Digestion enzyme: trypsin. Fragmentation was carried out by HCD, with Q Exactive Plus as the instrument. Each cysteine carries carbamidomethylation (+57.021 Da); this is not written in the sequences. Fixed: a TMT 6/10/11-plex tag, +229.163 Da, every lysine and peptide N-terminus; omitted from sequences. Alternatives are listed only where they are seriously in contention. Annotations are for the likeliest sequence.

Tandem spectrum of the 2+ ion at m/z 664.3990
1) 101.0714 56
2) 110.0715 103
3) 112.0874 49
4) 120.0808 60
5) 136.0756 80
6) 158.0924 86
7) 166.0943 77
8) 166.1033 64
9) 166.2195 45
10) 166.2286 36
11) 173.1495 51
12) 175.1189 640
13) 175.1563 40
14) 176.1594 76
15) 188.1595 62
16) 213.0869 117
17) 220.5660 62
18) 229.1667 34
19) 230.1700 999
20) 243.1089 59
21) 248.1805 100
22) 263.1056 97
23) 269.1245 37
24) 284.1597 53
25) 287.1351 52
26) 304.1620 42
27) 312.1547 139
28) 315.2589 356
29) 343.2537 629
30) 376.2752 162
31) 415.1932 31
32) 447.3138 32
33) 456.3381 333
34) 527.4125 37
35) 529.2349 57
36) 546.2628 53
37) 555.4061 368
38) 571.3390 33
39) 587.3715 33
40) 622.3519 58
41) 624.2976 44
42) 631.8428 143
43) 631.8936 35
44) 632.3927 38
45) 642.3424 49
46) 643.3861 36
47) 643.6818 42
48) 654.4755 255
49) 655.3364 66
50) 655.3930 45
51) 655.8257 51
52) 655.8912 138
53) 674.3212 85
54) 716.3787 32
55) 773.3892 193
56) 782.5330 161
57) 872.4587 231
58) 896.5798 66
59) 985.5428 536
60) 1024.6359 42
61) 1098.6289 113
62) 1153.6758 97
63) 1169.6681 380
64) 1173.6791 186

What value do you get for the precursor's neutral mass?
The neutral mass is 1326.783 Da, from (m/z − 1.00728) × 2.

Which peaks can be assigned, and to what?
{"y1 +R": 175.12, "y2 +E": 304.16, "y4 +NQ": 546.26, "y5 +Q": 674.32, "y6 +V": 773.39, "y7 +V": 872.46, "y8 +L": 985.54, "b1 +I": 343.25, "b2 +L": 456.34, "b3 +V": 555.41, "b4 +V": 654.48, "b5 +Q": 782.53, "b6 +N": 896.58, "b7 +Q": 1024.64, "b8 +E": 1153.68, "y1-NH3": 158.09, "y2-NH3": 287.14, "y3-NH3": 415.19, "y4-NH3": 529.23, "a1": 315.26, "a3": 527.41, "precursor-H2O++": 655.39, "precursor-NH3++": 655.89, "internal QN": 243.11, "Q immonium": 101.07, "R-NH3 immonium": 112.09, "whole tag": 230.17}

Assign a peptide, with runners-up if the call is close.
ILVVQNQER - very strong, 99%

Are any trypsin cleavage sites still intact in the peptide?
The peptide contains none.